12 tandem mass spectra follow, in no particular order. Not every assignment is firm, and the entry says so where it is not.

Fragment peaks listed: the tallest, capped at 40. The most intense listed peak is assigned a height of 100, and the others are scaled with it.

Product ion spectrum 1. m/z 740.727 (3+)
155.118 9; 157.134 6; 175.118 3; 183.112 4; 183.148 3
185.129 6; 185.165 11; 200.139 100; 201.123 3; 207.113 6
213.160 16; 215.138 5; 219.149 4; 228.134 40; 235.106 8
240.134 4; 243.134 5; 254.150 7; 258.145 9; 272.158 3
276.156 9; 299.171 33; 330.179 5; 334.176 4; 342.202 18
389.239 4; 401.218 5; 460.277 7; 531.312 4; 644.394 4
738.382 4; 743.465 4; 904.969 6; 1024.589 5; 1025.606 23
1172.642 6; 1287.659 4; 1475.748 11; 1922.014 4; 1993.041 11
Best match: [+57.0215]-GLAISFVSTDGDKEVLAAIEK
Estimated probability: 0.70
Next best: another sequence or form (0.30)
Peak assignments:
- y2, 276.16
- y3, 389.24
- y4, 460.28
- y5, 531.31
- y6, 644.39
- y7, 743.47
- y11, 1172.64
- y12, 1287.66
- y14, 1475.75
- y14^2+, 738.38
- y17^2+, 904.97
- y18, 1922.01
- y19, 1993.04
- b2, 228.13
- b3, 299.17
- y2-H2O, 258.15
- a2, 200.14
- int. LA-CO, 157.13
- int. IS-H2O, 183.11
- int. LA, 185.13
- int. VL-CO, 185.17
- int. IS, 201.12
- int. SF-CO, 207.11
- int. VL, 213.16
- int. IE-CO, 215.14
- int. SF, 235.11
- int. IE, 243.13
- int. AIS-H2O, 254.15
- int. AIS, 272.16
- int. SFV, 334.18
- int. EVL, 342.20

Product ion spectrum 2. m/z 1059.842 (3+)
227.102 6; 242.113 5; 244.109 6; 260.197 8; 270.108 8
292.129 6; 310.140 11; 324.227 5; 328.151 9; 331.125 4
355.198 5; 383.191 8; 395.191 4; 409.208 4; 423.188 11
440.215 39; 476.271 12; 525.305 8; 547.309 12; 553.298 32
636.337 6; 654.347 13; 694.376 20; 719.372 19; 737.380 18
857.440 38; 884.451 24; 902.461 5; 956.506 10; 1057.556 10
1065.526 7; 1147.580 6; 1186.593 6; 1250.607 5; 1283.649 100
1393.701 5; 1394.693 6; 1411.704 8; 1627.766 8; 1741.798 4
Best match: [+57.0215]-DPIGITTFYQGWNSEQPETVYFASELK
Estimated probability: 0.75
Next best: another sequence or form (0.25)
Peak assignments:
- y2, 260.20
- y4, 476.27
- y5, 547.31
- y6, 694.38
- y7, 857.44
- y8, 956.51
- y9, 1057.56
- y10, 1186.59
- y11, 1283.65
- y12, 1411.70
- b2, 270.11
- b3, 383.19
- b4, 440.22
- b5, 553.30
- b6, 654.35
- b8, 902.46
- b9, 1065.53
- b11, 1250.61
- y12-H2O, 1393.70
- y12-NH3, 1394.69
- b6-H2O, 636.34
- b7-H2O, 737.38
- b8-H2O, 884.45
- a2, 242.11
- a3, 355.20
- a5, 525.31
- int. PE, 227.10
- int. GW, 244.11
- int. YQ, 292.13
- int. PET-H2O, 310.14
- int. PET, 328.15
- int. NSE, 331.13

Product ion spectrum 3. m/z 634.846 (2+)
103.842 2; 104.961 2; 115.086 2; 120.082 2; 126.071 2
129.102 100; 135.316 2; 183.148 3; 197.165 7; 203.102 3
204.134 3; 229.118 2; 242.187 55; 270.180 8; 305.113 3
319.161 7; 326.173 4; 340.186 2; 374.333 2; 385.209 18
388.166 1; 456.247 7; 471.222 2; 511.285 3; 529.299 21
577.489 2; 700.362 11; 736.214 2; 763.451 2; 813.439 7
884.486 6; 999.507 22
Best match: [+57.0215]-VIDALGNPIDGK
Estimated probability: 0.75
Next best: another sequence or form (0.25)
Peak assignments:
- y2, 204.13
- y3, 319.16
- y5, 529.30
- y7, 700.36
- y8, 813.44
- y9, 884.49
- y10, 999.51
- b2, 270.18
- b3, 385.21
- b4, 456.25
- y5-H2O, 511.29
- a1, 129.10
- a2, 242.19
- int. ID, 229.12
- int. PID, 326.17

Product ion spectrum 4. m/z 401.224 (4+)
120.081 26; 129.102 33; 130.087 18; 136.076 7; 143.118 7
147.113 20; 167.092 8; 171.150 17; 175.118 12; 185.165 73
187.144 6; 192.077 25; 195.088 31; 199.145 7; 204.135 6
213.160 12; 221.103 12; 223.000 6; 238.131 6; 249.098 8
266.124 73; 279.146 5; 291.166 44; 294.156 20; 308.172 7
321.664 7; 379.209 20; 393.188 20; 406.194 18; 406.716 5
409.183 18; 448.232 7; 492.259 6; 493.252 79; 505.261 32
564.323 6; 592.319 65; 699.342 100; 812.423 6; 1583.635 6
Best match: [+57.0215]-AHINVVVIGHVDSGK
Estimated probability: 0.65
Next best: AH[+57.0215]INVVVIGHVDSGK (0.05); another sequence or form (0.30)
Peak assignments for the leading candidate:
- y1, 147.11
- y2, 204.14
- y3, 291.17
- y4, 406.19
- y5, 505.26
- y6^2+, 321.66
- y7, 699.34
- y8, 812.42
- y8^2+, 406.72
- b2, 266.12
- b3, 379.21
- b4, 493.25
- b5, 592.32
- y1-H2O, 129.10
- y1-NH3, 130.09
- y4-NH3^2+, 195.09
- a2, 238.13
- a5, 564.32
- int. VV-CO, 171.15
- int. VI-CO, 185.17
- int. VV, 199.15
- int. VI, 213.16
- int. GHV, 294.16
- int. IGH, 308.17
- int. GHVD, 409.18

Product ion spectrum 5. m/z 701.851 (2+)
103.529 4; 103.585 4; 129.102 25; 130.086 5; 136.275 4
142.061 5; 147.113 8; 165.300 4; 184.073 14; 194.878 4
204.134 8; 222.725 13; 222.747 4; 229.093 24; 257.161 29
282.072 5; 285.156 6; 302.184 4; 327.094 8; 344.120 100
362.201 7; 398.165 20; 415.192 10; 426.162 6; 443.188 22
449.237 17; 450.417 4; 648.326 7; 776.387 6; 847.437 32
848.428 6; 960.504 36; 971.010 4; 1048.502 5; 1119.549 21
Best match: [+57.0215]-GNDVIAQAQSGTGK
Estimated probability: 0.70
Next best: another sequence or form (0.30)
Peak assignments:
- y1, 147.11
- y2, 204.13
- y4, 362.20
- y5, 449.24
- y7, 648.33
- y8, 776.39
- y9, 847.44
- y10, 960.50
- b2, 229.09
- b3, 344.12
- b4, 443.19
- y1-H2O, 129.10
- y1-NH3, 130.09
- b3-NH3, 327.09
- b4-NH3, 426.16
- a4, 415.19

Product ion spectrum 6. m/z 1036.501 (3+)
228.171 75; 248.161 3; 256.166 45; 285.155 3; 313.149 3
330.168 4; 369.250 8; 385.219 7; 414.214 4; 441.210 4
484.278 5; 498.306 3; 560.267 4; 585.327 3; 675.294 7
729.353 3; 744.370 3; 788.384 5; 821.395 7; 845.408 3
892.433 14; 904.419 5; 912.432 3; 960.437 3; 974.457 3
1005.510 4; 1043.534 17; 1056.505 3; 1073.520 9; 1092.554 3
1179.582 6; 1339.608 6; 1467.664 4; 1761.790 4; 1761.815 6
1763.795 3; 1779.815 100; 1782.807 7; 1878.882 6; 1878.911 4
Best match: [+57.0215]-VVLDTGSSNLWVPSQQC[+57.0215]SSIAC[+57.0215]YLHTK
Estimated probability: 0.75
Next best: another sequence or form (0.25)
Peak assignments:
- y2, 248.16
- y3, 385.22
- y4, 498.31
- y6, 821.40
- y7, 892.43
- y8, 1005.51
- y9, 1092.55
- y10, 1179.58
- y11, 1339.61
- y12, 1467.66
- y15, 1779.82
- y16, 1878.88
- b2, 256.17
- b3, 369.25
- b4, 484.28
- b5, 585.33
- b10, 1043.53
- y15-H2O, 1761.82
- b9-H2O, 912.43
- a2, 228.17
- int. PSQ, 313.15
- int. LDT, 330.17
- int. NLW, 414.21
- int. PSQQ, 441.21

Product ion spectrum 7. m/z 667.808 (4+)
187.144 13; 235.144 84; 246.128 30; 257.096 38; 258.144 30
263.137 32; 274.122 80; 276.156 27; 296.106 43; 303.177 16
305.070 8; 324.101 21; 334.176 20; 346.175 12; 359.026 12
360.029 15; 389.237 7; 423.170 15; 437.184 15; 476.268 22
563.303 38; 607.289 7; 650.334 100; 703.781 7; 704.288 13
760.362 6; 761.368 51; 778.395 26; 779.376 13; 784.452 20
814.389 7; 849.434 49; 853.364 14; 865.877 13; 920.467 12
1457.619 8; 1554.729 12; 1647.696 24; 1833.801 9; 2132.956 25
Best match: LC[+57.0215]YVALDFEQEIQTAAQSSSLEK + a calcium ion in place of two protons (+37.947 Da) (site open)
Estimated probability: 0.90
Next best: -
Peak assignments:
- y2, 276.16
- y3, 389.24
- y4, 476.27
- y5, 563.30
- y6, 650.33
- y7, 778.40
- y8, 849.43
- y9, 920.47
- y16, 1833.80
- y19, 2132.96
- b2, 274.12
- b3, 437.18
- b5, 607.29
- b13, 1647.70
- y2-H2O, 258.14
- y7-NH3, 761.37
- a2, 246.13
- int. YV-CO, 235.14
- int. YV, 263.14
- int. C[+57.0215]Y-CO, 296.11
- int. C[+57.0215]Y, 324.10
- int. YVA, 334.18
- int. C[+57.0215]YV, 423.17

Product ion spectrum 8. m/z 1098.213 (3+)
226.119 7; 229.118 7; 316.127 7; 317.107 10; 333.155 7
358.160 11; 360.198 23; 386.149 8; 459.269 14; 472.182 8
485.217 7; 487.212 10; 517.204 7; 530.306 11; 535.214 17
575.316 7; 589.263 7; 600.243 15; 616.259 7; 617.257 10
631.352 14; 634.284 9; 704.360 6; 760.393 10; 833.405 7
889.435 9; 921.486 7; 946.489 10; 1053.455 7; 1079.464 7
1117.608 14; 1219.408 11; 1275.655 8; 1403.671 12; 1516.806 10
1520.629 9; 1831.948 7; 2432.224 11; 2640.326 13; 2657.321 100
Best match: AFNSDVPQC[+57.0215]VDILSDILQNSKLEESAIER picked at isotope +2
Estimated probability: 0.90
Next best: -
Formula: C140H228N38O51S; Matched intensity: 60%; Residues the ladder does not order: A1-N3, S4-D5, P7-Q8, C9-L13, S14-I16, L17-Q18, N19-K21, S25-R29
Peak assignments:
- y5, 575.32
- y6, 704.36
- y7, 833.41
- y8, 946.49
- y11, 1275.66
- y13, 1516.81
- y16, 1831.95
- y21, 2432.22
- y23, 2657.32
- b3, 333.16
- b5, 535.21
- b6, 634.28
- y23-NH3, 2640.33
- b3-NH3, 316.13
- b5-H2O, 517.20
- b6-NH3, 617.26
- int. PQ, 226.12
- int. DI, 229.12
- int. NSD, 317.11
- int. PQC[+57.0215], 386.15
- int. VPQC[+57.0215], 485.22
- int. PQC[+57.0215]VD, 600.24

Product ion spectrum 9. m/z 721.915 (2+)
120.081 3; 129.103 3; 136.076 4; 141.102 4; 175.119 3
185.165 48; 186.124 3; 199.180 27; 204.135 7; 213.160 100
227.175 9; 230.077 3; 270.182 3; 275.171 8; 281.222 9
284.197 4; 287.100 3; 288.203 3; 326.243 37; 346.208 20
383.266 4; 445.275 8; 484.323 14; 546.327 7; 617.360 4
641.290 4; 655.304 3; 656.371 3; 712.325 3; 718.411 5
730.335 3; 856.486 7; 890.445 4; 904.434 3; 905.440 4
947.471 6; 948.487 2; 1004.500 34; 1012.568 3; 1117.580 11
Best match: unassigned

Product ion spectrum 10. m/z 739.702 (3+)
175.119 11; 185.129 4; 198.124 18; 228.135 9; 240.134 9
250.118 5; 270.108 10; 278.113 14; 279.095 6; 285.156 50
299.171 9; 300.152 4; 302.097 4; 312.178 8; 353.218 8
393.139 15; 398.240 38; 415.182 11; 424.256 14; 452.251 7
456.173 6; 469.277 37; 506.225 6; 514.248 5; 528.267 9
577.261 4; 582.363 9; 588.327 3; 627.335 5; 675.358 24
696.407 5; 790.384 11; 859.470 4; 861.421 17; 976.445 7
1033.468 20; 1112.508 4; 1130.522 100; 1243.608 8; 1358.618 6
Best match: [+57.0215]-INLAINYDLPGDADSYLHR
Estimated probability: 0.75
Next best: another sequence or form (0.25)
Peak assignments:
- y1, 175.12
- y2, 312.18
- y4, 588.33
- y5, 675.36
- y6, 790.38
- y7, 861.42
- y8, 976.45
- y9, 1033.47
- y10, 1130.52
- y11, 1243.61
- b2, 285.16
- b3, 398.24
- b4, 469.28
- b5, 582.36
- b6, 696.41
- b7, 859.47
- y10-H2O, 1112.51
- b4-NH3, 452.25
- int. LA, 185.13
- int. NL, 228.14
- int. NY-CO, 250.12
- int. PGD, 270.11
- int. NY, 278.11
- int. YD, 279.10
- int. NLA, 299.17
- int. DAD, 302.10
- int. NYD, 393.14
- int. PGDAD, 456.17
- int. INYD, 506.23

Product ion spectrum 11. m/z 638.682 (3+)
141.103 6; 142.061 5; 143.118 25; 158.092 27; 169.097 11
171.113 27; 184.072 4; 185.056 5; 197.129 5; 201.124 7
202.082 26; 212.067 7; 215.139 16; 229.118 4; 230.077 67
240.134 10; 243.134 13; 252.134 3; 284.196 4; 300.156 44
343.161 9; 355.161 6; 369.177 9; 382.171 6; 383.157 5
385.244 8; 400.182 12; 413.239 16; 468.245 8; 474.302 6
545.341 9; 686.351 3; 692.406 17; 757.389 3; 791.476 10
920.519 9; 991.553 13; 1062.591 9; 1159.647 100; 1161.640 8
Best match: [+57.0215]-GDLGIEIPAAEVFAAQKK
Estimated probability: 0.70
Next best: another sequence or form (0.30)
Peak assignments:
- y4, 474.30
- y5, 545.34
- y6, 692.41
- y7, 791.48
- y8, 920.52
- y9, 991.55
- y10, 1062.59
- y11, 1159.65
- b2, 230.08
- b3, 343.16
- b4, 400.18
- b2-H2O, 212.07
- b4-H2O, 382.17
- a2, 202.08
- int. PA-CO, 141.10
- int. LG-CO, 143.12
- int. PA, 169.10
- int. LG, 171.11
- int. DL-CO, 201.12
- int. IE-CO, 215.14
- int. DL, 229.12
- int. PAA, 240.13
- int. IE, 243.13
- int. LGI, 284.20
- int. GIE, 300.16
- int. PAAE, 369.18
- int. LGIE, 413.24
- int. PAAEV, 468.25

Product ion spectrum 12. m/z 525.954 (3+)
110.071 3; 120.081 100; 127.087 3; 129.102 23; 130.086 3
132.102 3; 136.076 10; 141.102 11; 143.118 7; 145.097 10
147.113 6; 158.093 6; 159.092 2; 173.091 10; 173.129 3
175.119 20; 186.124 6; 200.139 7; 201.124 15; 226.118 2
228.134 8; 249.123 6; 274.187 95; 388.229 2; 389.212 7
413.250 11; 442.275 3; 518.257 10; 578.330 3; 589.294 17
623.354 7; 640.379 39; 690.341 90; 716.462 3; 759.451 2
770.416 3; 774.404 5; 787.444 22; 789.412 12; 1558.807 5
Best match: [+57.0215]-KGVAINFVTAEDVR
Estimated probability: 0.55
Next best: K[+57.0215]GVAINFVTAEDVR (0.10); another sequence or form (0.35)
Peak assignments for the leading candidate:
- y1, 175.12
- y2, 274.19
- y3, 389.21
- y4, 518.26
- y5, 589.29
- y6, 690.34
- y7, 789.41
- b1, 186.12
- b4, 413.25
- b6, 640.38
- b7, 787.44
- y1-NH3, 158.09
- b2-NH3, 226.12
- b6-NH3, 623.35
- b7-NH3, 770.42
- a7, 759.45
- int. TA-CO, 145.10
- int. TA, 173.09
- int. VT-CO, 173.13
- int. IN-CO, 200.14
- int. VT, 201.12
- int. IN, 228.13
- Imm-F, 120.08

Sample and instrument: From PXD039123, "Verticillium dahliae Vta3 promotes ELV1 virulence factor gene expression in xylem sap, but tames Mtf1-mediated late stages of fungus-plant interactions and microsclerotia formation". The sample derives from Verticillium dahliae JR2. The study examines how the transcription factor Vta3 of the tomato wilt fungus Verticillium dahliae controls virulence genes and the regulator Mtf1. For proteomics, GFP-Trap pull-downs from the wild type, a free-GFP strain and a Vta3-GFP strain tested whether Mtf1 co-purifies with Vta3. The digesting enzyme was trypsin. Mass spectrometer used: Q Exactive HF. Where isotope peaks gave a fragment's charge, it was converted to its singly charged m/z.